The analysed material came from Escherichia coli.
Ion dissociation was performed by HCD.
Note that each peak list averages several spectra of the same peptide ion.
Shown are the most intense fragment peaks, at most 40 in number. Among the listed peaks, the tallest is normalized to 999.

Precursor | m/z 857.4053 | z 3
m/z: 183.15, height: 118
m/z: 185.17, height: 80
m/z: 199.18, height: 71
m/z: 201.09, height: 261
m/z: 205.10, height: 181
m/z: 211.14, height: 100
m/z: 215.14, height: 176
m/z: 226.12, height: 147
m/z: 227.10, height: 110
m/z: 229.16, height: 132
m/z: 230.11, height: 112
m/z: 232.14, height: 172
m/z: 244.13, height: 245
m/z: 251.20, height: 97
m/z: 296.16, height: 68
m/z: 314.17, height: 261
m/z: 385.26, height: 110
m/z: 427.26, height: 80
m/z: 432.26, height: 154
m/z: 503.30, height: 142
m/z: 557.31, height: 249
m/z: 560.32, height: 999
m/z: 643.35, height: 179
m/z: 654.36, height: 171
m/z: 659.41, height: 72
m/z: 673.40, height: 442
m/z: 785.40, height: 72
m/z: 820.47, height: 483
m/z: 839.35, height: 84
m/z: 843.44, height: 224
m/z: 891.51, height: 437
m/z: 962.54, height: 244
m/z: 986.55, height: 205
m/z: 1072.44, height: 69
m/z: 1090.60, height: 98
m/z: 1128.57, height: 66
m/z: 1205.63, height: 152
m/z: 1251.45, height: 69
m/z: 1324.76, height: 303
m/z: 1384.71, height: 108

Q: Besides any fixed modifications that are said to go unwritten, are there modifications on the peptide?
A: The answer is no.

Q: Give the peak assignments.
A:
232.14  y_2
432.26  y_4
503.30  y_5
560.32  y_6
673.40  y_7
820.47  y_8
891.51  y_9
962.54  y_10
1090.60  y_11
1205.63  y_12
201.09  b_2
314.17  b_3
427.26  b_4
296.16  b_3-H2O
227.10  PE internal

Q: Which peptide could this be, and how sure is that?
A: EALLGCASPECYQDQAAFLGASIGR [99%]

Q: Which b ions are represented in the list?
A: b2, b3 and b4.

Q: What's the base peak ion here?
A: The m/z 560.32 peak is y_6, meaning the last 6 residues (GASIGR), charge 1+.

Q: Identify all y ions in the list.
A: y2, y4, y5, y6, y7, y8, y9, y10, y11 and y12.